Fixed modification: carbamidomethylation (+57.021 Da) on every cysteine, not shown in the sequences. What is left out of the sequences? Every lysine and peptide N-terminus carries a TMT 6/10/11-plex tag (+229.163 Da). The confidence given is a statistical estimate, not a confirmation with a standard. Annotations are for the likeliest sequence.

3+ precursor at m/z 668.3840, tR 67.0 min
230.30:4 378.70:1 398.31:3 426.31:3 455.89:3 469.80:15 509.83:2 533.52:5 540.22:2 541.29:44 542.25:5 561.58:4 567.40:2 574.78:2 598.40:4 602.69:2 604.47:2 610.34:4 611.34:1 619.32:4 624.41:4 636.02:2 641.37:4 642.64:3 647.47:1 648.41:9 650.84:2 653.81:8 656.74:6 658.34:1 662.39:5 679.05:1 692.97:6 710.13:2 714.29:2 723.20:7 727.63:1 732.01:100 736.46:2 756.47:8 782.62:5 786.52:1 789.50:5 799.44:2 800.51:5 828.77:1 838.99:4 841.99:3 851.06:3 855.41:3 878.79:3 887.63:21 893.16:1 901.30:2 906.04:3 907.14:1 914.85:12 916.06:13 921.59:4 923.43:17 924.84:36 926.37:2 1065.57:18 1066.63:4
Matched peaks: 619.32 = y5; 756.47 = y6 +H; 855.41 = y7 +V; 1065.57 = y9 +PL; 533.52 = y9^2; 732.01 = y13^2; 789.50 = y14^2 +D; 838.99 = y15^2 +V; 426.31 = b2 +PV; 541.29 = b3 +D; 598.40 = b4 +G; 782.62 = b6 +AL; 469.80 = b7^2 +R; 624.41 = b10^2 +PLV; 692.97 = b11^2 +H; 736.46 = b12^2 +S; 800.51 = b13^2 +Q; 851.06 = b14^2 +T; 914.85 = b15^2 +Q; 921.59 = b7-17; 398.31 = a2; 641.37 = a5; 542.25 = b3 isotope; 1066.63 = y9 isotope
Putative IDs:
1. PVDGALRPLVHSQTQR, 99%
Mods: only the fixed ones | Molecular formula: C84[13C]4H148N27[15N]O25 | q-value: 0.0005 | From protein: 60S ribosomal protein L13 (PAPYR_9281, A0ABQ8UEC2)

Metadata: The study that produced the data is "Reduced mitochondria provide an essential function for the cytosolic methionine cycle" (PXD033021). Sample from Paratrimastix pyriformis. The sample: material: cells; tmt channels: differential centrifugation subcellular fractions (LOPIT). Protein digestion was performed with trypsin. Mass spectrometer Orbitrap Fusion, fragmentation CID. Low-resolution MS/MS; allow 0.5 m/z on fragment masses.